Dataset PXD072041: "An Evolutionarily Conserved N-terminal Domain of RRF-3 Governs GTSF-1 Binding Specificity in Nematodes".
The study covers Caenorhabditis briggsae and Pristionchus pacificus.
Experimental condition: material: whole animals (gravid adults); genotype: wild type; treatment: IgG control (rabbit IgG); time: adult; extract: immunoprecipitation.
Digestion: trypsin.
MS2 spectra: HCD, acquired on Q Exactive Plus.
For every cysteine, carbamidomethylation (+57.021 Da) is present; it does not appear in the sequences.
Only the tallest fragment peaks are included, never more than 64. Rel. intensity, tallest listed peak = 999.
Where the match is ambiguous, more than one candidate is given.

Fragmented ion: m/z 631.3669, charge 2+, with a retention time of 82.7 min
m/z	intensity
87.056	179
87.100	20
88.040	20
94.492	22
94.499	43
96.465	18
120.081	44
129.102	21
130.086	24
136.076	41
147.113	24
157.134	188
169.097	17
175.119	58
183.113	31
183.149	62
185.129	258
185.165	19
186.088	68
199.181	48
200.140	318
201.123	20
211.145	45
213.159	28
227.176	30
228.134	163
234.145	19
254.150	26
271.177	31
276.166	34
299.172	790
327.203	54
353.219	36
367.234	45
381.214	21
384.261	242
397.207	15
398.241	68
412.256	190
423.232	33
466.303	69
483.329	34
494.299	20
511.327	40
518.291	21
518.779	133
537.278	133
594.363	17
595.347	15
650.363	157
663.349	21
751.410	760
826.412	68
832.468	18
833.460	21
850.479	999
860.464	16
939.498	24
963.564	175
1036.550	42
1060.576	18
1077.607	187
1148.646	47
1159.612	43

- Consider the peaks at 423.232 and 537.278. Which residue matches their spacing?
  Delta = 114.046; match: asparagine (N) (residue mass 114.043).

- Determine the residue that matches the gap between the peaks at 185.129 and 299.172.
  The interval measures 114.043 and matches asparagine (N), residue mass 114.043.

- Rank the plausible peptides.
  LANIVTLNFTR (prob. 99%)

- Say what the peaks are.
  850.479 [y(7)]; 299.172 [b(3)]; 751.410 [y(6)]; 200.140 [NI-CO internal]; 185.129 [b(2)]; 384.261 [a(4)]; 412.256 [b(4)]; 157.134 [a(2)]; 1077.607 [y(9)]; 87.056 [imm(N)]; 963.564 [y(8)]; 228.134 [NI internal]; 650.363 [y(5)]; 537.278 [y(4)]; 186.088 [AN internal]; 398.241 [ANIV internal]; 175.119 [y(1)]; 327.203 [NIV internal]; 1148.646 [y(10)]; 120.081 [imm(F)]; 511.327 [b(5)]; 483.329 [a(5)]; 276.166 [y(2)]; 423.232 [y(3)]; 183.113 [VT-H2O internal]; 271.177 [a(3)]; 213.159 [IV internal]; 833.460 [y(7)-NH3]; 494.299 [b(5)-NH3]; 201.123 [VT internal]; 185.165 [IV-CO internal]; 1060.576 [y(9)-NH3]; 832.468 [y(7)-H2O]; 594.363 [b(6)-H2O]; 595.347 [b(6)-NH3]

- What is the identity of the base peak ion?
  You are looking at y(7) at m/z 850.479, which corresponds to the last 7 residues (VTLNFTR), charge 1+.

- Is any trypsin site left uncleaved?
  No missed sites.

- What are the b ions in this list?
  b2, b3, b4 and b5.